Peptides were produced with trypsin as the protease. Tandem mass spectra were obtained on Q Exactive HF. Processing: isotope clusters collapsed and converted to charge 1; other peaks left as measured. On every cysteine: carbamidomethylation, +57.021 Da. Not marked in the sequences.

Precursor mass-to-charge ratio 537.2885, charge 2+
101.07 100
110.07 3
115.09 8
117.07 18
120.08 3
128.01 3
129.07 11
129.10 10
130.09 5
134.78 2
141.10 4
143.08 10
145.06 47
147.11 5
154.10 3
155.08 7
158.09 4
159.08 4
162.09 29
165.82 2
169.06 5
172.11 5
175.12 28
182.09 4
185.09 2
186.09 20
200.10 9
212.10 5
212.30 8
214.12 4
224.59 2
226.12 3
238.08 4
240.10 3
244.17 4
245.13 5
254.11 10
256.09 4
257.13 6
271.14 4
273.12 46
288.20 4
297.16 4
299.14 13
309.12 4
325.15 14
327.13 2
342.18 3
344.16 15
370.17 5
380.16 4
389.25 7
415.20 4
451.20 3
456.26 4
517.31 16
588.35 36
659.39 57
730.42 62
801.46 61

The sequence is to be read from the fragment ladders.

Converting the precursor at m/z 537.2885 (2+) to neutral mass gives 1072.562 Da.

y series, read from the C-terminus, beginning at water plus a proton (19.018):
y1 175.12: +156.10 = R
y2 288.20: +113.08 = L/I
y3 389.25: +101.05 = T
y4 517.31: +128.06 = Q
y5 588.35: +71.04 = A
y6 659.39: +71.04 = A
y7 730.42: +71.03 = A
y8 801.46: +71.04 = A
From the end of the y ladder to the whole peptide (MH+): 272.11 = a gap, not read here

b series | from N-terminus | start H+ (1.007):
b2 145.06: +144.05 = a mass that would fit G + S
b3 273.12: +128.06 = Q
b4 344.16: +71.04 = A
b5 415.20: +71.04 = A

Putting the steps together: [144.05 Da]QAAAAQTLR. This is not a full sequence. Leu and Ile weigh the same, so both are written L.

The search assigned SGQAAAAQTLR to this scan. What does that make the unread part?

144.05: SG, 144.053 by calculation
The whole peptide comes to 1072.563 Da, against 1072.562 measured.

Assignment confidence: near certain, 99%
Ions assigned:
m/z 175.12: y1
m/z 288.20: y2
m/z 389.25: y3
m/z 517.31: y4
m/z 588.35: y5
m/z 659.39: y6
m/z 730.42: y7
m/z 801.46: y8
m/z 145.06: b2
m/z 273.12: b3
m/z 344.16: b4
m/z 415.20: b5
m/z 158.09: y1-NH3
m/z 456.26: y9-H2O++
m/z 256.09: b3-NH3
m/z 327.13: b4-NH3
m/z 117.07: a2
m/z 245.13: a3
m/z 115.09: int AA-CO
m/z 143.08: int AA
m/z 172.11: int QA-CO
m/z 186.09: int GQ
m/z 200.10: int QA
m/z 214.12: int AAA
m/z 257.13: int GQA
m/z 271.14: int QAA
m/z 342.18: int QAAA
m/z 101.07: Imm-Q